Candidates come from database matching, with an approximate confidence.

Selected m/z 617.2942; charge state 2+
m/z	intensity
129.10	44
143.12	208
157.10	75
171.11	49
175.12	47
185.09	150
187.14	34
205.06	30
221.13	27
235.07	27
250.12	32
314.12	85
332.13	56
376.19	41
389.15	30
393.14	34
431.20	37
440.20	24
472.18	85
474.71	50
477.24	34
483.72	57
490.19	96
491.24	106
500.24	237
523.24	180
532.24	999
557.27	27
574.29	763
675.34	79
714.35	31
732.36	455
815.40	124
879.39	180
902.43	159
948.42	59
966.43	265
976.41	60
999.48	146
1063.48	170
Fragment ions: a2 = 143.12; internal PS-CO = 157.10; b2 = 171.11; y1 = 175.12; internal PS = 185.09; internal M[Oxidation]G = 205.06; internal SM[Oxidation] = 235.07; internal PSM[Oxidation]-H2O = 314.12; internal PSM[Oxidation] = 332.13; y4 = 376.19; internal PSM[Oxidation]G = 389.15; internal SM[Oxidation]GT = 393.14; y9-H2O++ = 431.20; y9++ = 440.20; y10-H2O++ = 474.71; y5 = 477.24; y10++ = 483.72; internal PSM[Oxidation]GT = 490.19; y11-CH4SO++ = 500.24; y11-H2O++ = 523.24; y11++ = 532.24; y6-NH3 = 557.27; y6 = 574.29; y7 = 675.34; y8-H2O = 714.35; y8 = 732.36; y9-CH4SO = 815.40; y9 = 879.39; y10-CH4SO = 902.43; y10-H2O = 948.42; y10 = 966.43; y11-CH4SO = 999.48; y11 = 1063.48
Assignment: AVPSM[Oxidation]GTPTGGSR
Match confidence: 99%
Explained intensity: 93% | Cleavages seen: 9 of 12 | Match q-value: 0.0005 | Neutral mass: 1232.574 Da | Order not fixed by the main ion series: A1-V2, G10-S12

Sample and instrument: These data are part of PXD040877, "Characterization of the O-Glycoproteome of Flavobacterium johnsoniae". Sample origin: Flavobacterium johnsoniae UW101. Recorded for this sample: strain: UW101; material: soluble fraction; extract: SDS-PAGE gel bands, trypsin digest. Digestion of the proteins employed trypsin. The instrument in this experiment was Orbitrap Fusion Lumos.